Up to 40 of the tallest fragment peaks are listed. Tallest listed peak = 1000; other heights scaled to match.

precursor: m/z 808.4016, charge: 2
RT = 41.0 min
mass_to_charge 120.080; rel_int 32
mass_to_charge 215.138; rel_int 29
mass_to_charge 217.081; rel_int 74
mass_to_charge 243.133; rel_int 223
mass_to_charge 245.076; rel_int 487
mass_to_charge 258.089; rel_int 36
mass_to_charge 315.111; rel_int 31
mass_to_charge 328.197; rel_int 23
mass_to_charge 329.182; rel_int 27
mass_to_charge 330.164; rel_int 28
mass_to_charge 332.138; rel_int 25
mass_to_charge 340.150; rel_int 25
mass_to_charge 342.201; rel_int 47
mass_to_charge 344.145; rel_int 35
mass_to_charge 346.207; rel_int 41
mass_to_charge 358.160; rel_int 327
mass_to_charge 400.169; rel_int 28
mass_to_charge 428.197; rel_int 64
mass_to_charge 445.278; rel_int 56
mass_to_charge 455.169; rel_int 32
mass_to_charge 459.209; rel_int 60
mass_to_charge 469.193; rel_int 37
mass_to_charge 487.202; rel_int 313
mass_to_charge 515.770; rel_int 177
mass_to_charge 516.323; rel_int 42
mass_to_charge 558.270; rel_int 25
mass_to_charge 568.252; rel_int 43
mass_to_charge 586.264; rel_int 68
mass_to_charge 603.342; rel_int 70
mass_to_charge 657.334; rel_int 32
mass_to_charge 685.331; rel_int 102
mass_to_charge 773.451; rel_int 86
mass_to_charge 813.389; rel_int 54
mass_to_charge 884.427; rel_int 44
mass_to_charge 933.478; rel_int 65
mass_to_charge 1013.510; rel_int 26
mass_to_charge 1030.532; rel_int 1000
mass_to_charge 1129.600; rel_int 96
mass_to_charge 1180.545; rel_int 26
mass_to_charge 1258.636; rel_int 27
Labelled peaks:
346.207 y(3)
445.278 y(4)
603.342 y(6)
773.451 y(8)
933.478 y(9)
1030.532 y(10)
515.770 y(10)^2
1129.600 y(11)
1258.636 y(12)
245.076 b(2)
358.160 b(3)
487.202 b(4)
586.264 b(5)
328.197 y(3)-18
329.182 y(3)-17
1013.510 y(10)-17
340.150 b(3)-18
469.193 b(4)-18
217.081 a(2)
330.164 a(3)
459.209 a(4)
215.138 internal EL-28
243.133 internal EL
258.089 internal PC(cam)
315.111 internal PC(cam)G
342.201 internal LEV
428.197 internal PC(cam)GL
Assignment: DELEVPC(cam)GLSAVQAK (almost certain)
Precursor mass error: -2.3 ppm; Explained intensity: 87%

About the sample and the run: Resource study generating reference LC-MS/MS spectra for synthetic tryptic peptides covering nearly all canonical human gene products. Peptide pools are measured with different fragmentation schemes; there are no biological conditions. Sample details: run type: standard. Fragmentation = HCD. Origin: chemical peptide synthesis.